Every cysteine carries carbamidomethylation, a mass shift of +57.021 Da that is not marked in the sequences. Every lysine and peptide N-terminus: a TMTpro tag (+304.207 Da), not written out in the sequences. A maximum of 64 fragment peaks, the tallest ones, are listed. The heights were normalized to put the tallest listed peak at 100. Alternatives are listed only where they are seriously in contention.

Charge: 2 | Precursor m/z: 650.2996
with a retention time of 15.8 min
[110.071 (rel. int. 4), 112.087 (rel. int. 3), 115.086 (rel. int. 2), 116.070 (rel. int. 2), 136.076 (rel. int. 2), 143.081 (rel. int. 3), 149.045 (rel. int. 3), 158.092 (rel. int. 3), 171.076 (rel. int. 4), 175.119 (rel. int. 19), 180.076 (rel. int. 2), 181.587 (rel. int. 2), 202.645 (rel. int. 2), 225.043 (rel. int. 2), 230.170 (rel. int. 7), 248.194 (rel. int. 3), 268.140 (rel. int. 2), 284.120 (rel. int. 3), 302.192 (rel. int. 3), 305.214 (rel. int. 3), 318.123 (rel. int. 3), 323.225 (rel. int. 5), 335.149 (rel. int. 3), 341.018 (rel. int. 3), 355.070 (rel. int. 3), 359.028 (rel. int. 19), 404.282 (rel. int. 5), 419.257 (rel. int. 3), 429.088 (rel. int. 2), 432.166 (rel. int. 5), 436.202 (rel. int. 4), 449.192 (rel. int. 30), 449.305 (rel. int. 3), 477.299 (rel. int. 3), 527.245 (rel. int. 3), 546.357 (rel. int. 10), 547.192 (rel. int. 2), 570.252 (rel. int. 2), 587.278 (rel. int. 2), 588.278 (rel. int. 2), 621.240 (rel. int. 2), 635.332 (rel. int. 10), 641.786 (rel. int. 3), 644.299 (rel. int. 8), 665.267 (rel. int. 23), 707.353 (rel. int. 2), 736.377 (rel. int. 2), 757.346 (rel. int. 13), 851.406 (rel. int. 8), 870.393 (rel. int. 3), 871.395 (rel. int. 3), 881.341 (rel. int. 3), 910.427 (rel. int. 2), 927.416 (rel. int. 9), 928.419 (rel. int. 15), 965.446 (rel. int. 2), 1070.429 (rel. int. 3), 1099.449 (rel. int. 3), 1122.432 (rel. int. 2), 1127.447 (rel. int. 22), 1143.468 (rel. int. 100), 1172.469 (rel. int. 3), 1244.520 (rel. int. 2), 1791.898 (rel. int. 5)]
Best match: NTDTDNCR
P(correct): 99%
Modifications: only the fixed ones | Chemical formula: C43[13C]7H83N15[15N]2O21S | Bonds covered: 6 of 7 | Protein: Golgi reassembly-stacking protein 2 (Gorasp2, Q99JX3) | Protein positions: 167-174 | Protein's organism: Mus musculus | Precursor neutral mass: 1298.585 Da | Termini: one end was not made by the enzyme | Order not fixed by the main ion series: T2-D3
Annotated peaks: [(175.119, "y1"), (335.149, "y2"), (449.192, "y3"), (665.267, "y5"), (881.341, "y7"), (419.257, "b1"), (635.332, "b3"), (736.377, "b4"), (851.406, "b5"), (965.446, "b6"), (158.092, "y1-NH3"), (318.123, "y2-NH3"), (432.166, "y3-NH3"), (547.192, "y4-NH3"), (641.786, "prec-NH3^2+"), (112.087, "imm R-NH3"), (305.214, "cleaved tag")]

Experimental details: The sample material stems from Mus musculus. Sample conditions: material: chondrocytes; extract: total protein (unenriched); fraction: 08. Protease for the digest: trypsin. These spectra were measured on Orbitrap Fusion Lumos.